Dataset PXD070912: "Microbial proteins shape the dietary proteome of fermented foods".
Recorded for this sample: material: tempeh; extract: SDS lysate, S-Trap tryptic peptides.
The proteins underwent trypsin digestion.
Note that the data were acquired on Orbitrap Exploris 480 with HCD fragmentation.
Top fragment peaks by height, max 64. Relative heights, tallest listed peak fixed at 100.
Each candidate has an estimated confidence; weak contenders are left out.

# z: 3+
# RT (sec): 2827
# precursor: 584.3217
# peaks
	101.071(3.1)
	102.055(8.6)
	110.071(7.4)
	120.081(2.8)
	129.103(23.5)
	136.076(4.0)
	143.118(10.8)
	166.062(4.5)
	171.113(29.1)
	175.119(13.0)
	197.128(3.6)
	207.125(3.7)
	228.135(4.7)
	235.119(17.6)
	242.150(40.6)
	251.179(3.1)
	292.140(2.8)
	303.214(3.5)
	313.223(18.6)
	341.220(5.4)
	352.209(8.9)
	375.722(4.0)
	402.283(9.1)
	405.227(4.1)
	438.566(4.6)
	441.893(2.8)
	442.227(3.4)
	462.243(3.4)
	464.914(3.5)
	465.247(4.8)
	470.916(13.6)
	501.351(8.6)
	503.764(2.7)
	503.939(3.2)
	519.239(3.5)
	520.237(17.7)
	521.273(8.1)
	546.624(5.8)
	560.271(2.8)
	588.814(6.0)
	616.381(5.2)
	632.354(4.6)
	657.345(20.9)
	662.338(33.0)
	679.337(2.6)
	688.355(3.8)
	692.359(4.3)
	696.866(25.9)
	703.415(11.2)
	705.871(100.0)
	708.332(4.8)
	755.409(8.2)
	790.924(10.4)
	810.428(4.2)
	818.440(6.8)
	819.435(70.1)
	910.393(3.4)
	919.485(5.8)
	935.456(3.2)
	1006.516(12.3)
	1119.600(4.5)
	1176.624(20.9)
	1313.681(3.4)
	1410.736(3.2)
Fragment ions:
* 175.119 = y1
* 303.214 = y2
* 402.283 = y3
* 501.351 = y4
* 251.179 = y4 2+
* 616.381 = y5
* 703.415 = y6
* 352.209 = y6 2+
* 818.440 = y7
* 919.485 = y8
* 1006.516 = y9
* 503.764 = y9 2+
* 1119.600 = y10
* 1176.624 = y11
* 588.814 = y11 2+
* 1313.681 = y12
* 657.345 = y12 2+
* 1410.736 = y13
* 705.871 = y13 2+
* 755.409 = y14 2+
* 503.939 = y14 3+
* 790.924 = y15 2+
* 819.435 = y16 2+
* 546.624 = y16 3+
* 171.113 = b2
* 242.150 = b3
* 341.220 = b4
* 632.354 = b7
* 696.866 = y13-H2O 2+
* 810.428 = y16-H2O 2+
* 143.118 = a2
* 313.223 = a4
* 197.128 = internal-VP
* 207.125 = internal-PH-CO
* 228.135 = internal-GAV
* 235.119 = internal-PH
* 292.140 = internal-PHG
* 405.227 = internal-AVPH
* 110.071 = H immonium
Match: IGAVPHGLSTDSDVVKR [0.99]
Modified residues: none; Formula: C75H127N23O25; Error: +3.4 ppm; Intensity explained: 75%; Cleavages seen: 16 of 16; Precursor neutral mass: 1749.943 Da; Order taken from the database: none